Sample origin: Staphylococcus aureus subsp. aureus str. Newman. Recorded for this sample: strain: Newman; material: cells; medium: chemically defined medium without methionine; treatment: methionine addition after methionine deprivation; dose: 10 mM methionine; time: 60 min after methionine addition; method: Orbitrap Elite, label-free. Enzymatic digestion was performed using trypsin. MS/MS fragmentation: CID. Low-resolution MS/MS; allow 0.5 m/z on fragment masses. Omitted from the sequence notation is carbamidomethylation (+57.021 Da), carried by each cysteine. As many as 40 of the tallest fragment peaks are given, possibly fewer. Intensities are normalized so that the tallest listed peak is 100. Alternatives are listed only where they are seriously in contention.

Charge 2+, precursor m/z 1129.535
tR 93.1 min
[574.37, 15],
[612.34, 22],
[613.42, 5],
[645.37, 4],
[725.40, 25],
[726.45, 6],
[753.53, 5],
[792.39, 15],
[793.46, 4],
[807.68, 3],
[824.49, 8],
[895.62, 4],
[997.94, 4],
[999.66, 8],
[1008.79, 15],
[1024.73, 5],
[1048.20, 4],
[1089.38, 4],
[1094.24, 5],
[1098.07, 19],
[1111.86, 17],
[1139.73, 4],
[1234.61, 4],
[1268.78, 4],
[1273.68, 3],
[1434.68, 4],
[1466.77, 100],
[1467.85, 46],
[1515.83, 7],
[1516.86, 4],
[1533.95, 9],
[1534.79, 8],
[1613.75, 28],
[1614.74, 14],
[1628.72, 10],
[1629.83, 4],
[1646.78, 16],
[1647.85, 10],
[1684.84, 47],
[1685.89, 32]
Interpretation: LELW[Dioxidation]AM[Oxidation]PTEDEAVISTYNK (confidence 0.85)
PTMs: dioxidation on W4 and oxidation on M6
Calculated mass: 2257.0460 Da
Share of listed intensity explained: 84%
Protein's organism: Staphylococcus aureus
Precursor neutral mass: 2257.055 Da
Order taken from the database: L1-E2, L3-W4, P7-T8, S15-K19
Fragment assignments: y5 (612.34), y6 +I (725.40), y7 +V (824.49), y8 +A (895.62), y10 +DE (1139.73), y11 +E (1268.78), y13 +PT (1466.77), y14 +M[Oxidation] (1613.75), y15 +A (1684.84), y17(2+) +LW[Dioxidation] (1008.79), b4 (574.37), b5 +A (645.37), b6 +M[Oxidation] (792.39), b10 (1234.61), b12 +EA (1434.68), b14 +VI (1646.78), y17-18(2+) (999.66), b13-18 (1515.83), b14-18 (1628.72), y5 isotope (613.42), y6 isotope (726.45), b6 isotope (793.46), y13 isotope (1467.85), b13-18 isotope (1516.86), y14 isotope (1614.74), b14-18 isotope (1629.83), b14 isotope (1647.85), y15 isotope (1685.89)